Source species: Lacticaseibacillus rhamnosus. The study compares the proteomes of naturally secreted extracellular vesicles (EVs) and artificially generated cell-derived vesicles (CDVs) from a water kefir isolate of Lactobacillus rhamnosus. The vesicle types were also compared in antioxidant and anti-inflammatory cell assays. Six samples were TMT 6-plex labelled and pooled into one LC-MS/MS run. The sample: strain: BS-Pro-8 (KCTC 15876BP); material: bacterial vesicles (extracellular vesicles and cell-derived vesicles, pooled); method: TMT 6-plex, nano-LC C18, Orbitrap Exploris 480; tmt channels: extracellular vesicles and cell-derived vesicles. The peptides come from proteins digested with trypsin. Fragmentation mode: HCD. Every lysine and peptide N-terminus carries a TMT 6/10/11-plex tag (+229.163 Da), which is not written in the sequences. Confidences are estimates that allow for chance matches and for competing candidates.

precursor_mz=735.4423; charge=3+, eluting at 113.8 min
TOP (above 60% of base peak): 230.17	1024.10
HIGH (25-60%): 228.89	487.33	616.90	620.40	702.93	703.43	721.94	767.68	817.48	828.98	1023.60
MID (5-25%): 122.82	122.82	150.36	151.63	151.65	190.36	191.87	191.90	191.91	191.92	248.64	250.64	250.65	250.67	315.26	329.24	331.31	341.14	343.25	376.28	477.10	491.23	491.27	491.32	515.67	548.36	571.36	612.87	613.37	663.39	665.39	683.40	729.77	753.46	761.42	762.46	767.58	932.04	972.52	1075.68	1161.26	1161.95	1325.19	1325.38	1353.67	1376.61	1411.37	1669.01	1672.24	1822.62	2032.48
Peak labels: 376.28 -> y1 | 548.36 -> y3 | 663.39 -> y4 | 762.46 -> y5 | 616.90 -> y7²⁺ | 753.46 -> y10²⁺ | 817.48 -> y11²⁺ | 343.25 -> b1 | 571.36 -> b3 | 972.52 -> b7 | 665.39 -> b8²⁺ | 721.94 -> b9²⁺ | 828.98 -> b11²⁺ | 315.26 -> a1 | 729.77 -> prec-NH3³⁺ | 230.17 -> tag ion
Best candidate: ILDQSADKIVDTAK
Estimated probability: 99%
Modifications: only the fixed ones; Error: +0.8 ppm; Matched intensity: 30%; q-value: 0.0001; Protein: Small ribosomal subunit protein uS10 (rpsJ, A0A0E3CQ80); Taxon: Lacticaseibacillus rhamnosus; Residues the ladder does not order: L2-D3, S5-D7, T12-A13